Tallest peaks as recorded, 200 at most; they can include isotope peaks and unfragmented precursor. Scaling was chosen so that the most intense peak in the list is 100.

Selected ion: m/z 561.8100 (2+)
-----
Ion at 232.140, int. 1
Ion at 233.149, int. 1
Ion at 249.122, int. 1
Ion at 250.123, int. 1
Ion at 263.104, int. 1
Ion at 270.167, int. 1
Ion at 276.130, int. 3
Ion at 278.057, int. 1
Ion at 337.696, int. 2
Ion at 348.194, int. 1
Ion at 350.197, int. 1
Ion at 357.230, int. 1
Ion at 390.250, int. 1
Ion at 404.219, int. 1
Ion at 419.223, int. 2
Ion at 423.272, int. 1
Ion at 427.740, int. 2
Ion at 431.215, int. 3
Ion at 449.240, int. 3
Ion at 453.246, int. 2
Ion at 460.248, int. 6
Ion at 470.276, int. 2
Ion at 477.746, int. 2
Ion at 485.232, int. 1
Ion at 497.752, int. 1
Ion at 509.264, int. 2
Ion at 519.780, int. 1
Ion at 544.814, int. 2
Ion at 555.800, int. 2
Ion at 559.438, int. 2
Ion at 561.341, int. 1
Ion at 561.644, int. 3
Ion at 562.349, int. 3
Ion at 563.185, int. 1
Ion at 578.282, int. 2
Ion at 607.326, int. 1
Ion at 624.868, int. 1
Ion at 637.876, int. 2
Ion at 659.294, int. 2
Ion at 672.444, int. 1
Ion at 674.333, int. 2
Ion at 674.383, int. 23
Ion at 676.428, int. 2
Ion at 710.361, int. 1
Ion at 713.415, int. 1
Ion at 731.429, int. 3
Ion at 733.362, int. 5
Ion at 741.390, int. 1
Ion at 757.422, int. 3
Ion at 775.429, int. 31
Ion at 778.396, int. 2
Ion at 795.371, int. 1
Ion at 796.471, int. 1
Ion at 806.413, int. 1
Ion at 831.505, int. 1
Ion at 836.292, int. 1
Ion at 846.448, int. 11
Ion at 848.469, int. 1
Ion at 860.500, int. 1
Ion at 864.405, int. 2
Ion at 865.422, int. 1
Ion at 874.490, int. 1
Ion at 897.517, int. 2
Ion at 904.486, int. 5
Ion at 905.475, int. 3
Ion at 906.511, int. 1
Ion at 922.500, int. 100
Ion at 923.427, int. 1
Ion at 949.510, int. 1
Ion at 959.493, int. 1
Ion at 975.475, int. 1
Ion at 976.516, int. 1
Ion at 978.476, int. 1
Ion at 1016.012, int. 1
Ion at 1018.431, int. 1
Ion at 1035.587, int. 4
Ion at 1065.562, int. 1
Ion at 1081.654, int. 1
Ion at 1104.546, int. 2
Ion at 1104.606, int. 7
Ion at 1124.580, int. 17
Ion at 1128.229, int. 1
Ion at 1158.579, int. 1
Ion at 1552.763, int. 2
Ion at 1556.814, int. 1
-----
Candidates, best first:
1. SIFTK(hib)DLGR (0.90)
Formula: C50H83N13O16
Share of listed intensity explained: 60%
Bond coverage: 7 of 8
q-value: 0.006
Protein match: Alpha-aminoadipic semialdehyde dehydrogenase (Aldh7a1, Q9DBF1)
Precursor neutral mass: 1121.605 Da
Order not shown by the fragments: G8-R9
Peak annotations:
232.14	y2
460.25	y4
674.38	y5
337.70	y5++
775.43	y6
922.50	y7
1035.59	y8
348.19	b3
449.24	b4
778.40	b6
757.42	y6-H2O
904.49	y7-H2O
905.48	y7-NH3
453.25	y7-NH3++
249.12	internal-FT
431.22	internal-TK(hib)D
578.28	internal-FTK(hib)D
250.12	internal-FT M+1

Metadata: The sample was prepared from Mus musculus. The sample: material: kidney. Proteolysis was carried out with trypsin. MS used: timsTOF Pro. The peak lists were processed by MaxQuant, which moves fragments of known charge to their 1+ m/z.